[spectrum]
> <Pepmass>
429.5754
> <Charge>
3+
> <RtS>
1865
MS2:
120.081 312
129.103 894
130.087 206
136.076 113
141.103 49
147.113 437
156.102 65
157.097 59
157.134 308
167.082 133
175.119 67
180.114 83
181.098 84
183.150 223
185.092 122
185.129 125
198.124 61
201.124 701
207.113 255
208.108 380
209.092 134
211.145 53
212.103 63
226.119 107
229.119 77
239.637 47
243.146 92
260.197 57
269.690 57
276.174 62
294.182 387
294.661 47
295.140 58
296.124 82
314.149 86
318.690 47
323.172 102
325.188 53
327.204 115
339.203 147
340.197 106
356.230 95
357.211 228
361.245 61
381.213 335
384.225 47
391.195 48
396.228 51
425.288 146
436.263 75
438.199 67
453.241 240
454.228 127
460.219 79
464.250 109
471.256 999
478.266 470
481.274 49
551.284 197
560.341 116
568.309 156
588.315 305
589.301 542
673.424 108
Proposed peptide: DIKNPIQPSFK
Conf.: 0.99
Calculated mass: 1285.7030 Da; Share of listed intensity explained: 70%; Backbone bonds with an ion: 8 of 10; Precursor neutral mass: 1285.704 Da; Order not shown by the fragments: D1-I2, I6-Q7
Assigned peaks: {"120.081": "imm. F", "129.103": "y1-H2O", "130.087": "y1-NH3", "147.113": "y1", "157.097": "internal-PS-CO", "167.082": "internal-PS-H2O", "183.150": "internal-PI-CO", "185.092": "internal-PS", "198.124": "internal-QP-CO", "201.124": "a2", "211.145": "internal-PI", "212.103": "internal-NP", "226.119": "internal-QP", "229.119": "b2", "239.637": "y4++", "243.146": "internal-KN", "294.182": "y2", "294.661": "y5-H2O++", "325.188": "internal-NPI", "339.203": "b3-H2O", "340.197": "internal-KNP", "356.230": "internal-IKN", "357.211": "b3", "381.213": "y3", "396.228": "b7-H2O++", "454.228": "b4-NH3", "460.219": "internal-QPSF", "471.256": "b4", "478.266": "y4", "551.284": "b5-NH3", "568.309": "b5", "588.315": "y5-H2O", "589.301": "y5-NH3"}

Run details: Experimental condition: run type: standard. MS2 fragmentation method: HCD. Sample: chemically synthesised peptides.